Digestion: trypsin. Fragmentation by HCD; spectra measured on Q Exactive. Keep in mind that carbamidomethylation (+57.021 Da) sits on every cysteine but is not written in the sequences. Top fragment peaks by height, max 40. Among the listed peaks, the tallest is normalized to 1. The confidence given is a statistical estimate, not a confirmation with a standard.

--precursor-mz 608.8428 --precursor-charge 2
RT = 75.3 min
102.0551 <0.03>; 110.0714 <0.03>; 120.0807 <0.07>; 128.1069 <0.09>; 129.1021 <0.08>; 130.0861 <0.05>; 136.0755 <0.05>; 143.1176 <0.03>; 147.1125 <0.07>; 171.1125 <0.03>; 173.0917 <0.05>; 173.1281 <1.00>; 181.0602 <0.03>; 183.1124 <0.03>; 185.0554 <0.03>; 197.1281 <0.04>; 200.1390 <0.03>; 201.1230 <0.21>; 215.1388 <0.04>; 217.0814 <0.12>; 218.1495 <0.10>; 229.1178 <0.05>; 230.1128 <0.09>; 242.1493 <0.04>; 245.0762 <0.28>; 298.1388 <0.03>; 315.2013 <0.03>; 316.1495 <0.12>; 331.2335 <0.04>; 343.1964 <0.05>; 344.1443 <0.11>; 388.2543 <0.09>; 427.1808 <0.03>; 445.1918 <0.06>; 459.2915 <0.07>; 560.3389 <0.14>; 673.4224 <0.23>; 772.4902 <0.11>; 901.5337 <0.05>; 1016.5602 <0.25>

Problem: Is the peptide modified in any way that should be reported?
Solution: No, there is none to report.

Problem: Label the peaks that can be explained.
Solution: 147.1125 = y1 +K, 218.1495 = y2 +A, 331.2335 = y3 +L, 388.2543 = y4 +G, 459.2915 = y5 +A, 560.3389 = y6 +T, 673.4224 = y7 +I, 772.4902 = y8 +V, 901.5337 = y9 +E, 1016.5602 = y10 +D, 201.1230 = b2 +SI, 316.1495 = b3 +D, 445.1918 = b4 +E, 129.1021 = y1-H2O, 130.0861 = y1-NH3, 200.1390 = y2-H2O, 183.1124 = b2-H2O, 298.1388 = b3-H2O, 427.1808 = b4-H2O, 173.1281 = a2, 143.1176 = int(GL-CO), 171.1125 = int(GL), 173.0917 = int(TA), 197.1281 = int(IT-H2O), 215.1388 = int(IT), 217.0814 = int(DE-CO), 229.1178 = int(ID), 230.1128 = int(TAG), 242.1493 = int(AGL), 245.0762 = int(DE), 343.1964 = int(ITAG), 344.1443 = int(DEV), 102.0551 = imm(E)

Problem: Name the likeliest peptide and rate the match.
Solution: SIDEVITAGLAK
Confidence in the match: 99%
Next best: nothing close

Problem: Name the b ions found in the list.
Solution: b2, b3 and b4.

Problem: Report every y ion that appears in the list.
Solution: y1, y2, y3, y4, y5, y6, y7, y8, y9 and y10.

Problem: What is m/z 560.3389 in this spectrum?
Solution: At m/z 560.3389: y6, corresponding to the last 6 residues (TAGLAK), charge 1+.

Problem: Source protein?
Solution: Large ribosomal subunit protein P2 (rpp-2, P90703), residues 51 to 62; the same sequence is also encoded elsewhere (other genes: 2).